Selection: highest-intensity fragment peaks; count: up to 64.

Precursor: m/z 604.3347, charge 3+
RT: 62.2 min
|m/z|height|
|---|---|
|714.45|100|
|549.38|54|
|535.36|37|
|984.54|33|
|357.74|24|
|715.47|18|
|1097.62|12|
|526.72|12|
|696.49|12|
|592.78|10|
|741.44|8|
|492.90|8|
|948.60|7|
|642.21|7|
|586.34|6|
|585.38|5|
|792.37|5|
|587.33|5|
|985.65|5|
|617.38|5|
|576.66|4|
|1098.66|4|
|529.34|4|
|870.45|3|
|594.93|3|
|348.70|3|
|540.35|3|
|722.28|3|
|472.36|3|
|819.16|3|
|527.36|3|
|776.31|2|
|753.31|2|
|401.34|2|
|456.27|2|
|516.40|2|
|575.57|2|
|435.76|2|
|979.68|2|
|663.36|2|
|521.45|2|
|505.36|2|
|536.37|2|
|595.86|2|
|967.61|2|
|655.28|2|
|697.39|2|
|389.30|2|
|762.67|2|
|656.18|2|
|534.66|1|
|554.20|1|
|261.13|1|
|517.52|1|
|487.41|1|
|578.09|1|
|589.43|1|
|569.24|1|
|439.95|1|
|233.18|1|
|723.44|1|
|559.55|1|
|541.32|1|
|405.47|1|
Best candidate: IGETQIVENIPTDIIR (99%)
PTMs: none | Precursor error: -0.7 ppm | Share of listed intensity explained: 76% | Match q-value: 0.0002 | Order not shown by the fragments: I1-Q5, T12-D13
Assigned peaks: 357.74: y6++ | 401.34: y3 | 492.90: b9++ | 526.72: y9-H2O++ | 529.34: b5 | 535.36: y9++ | 540.35: b10-H2O++ | 549.38: b10++ | 585.38: y10++ | 617.38: y5 | 696.49: y6-H2O | 697.39: y6-H2O iso1 | 714.45: y6 | 715.47: y6 iso1 | 741.44: b7 | 819.16: b15++ | 870.45: b8 | 984.54: b9 | 985.65: b9 iso1 | 1097.62: b10 | 1098.66: b10 iso1

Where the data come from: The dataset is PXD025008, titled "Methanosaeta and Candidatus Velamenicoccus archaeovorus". Conditions of this sample: run type: fraction series; organism: Methanosaeta and Candidatus Velamenicoccus archaeovorus (enrichment culture); material: cells; medium: methanogenic medium with limonene as carbon source; extract: 10 000 S pellet (10kS cells); fraction: gel slice 01. Digested with trypsin. Mass spectrometer: LTQ Orbitrap Velos. Fragmentation method: CID. MS2 resolution: low (0.5 m/z tolerance).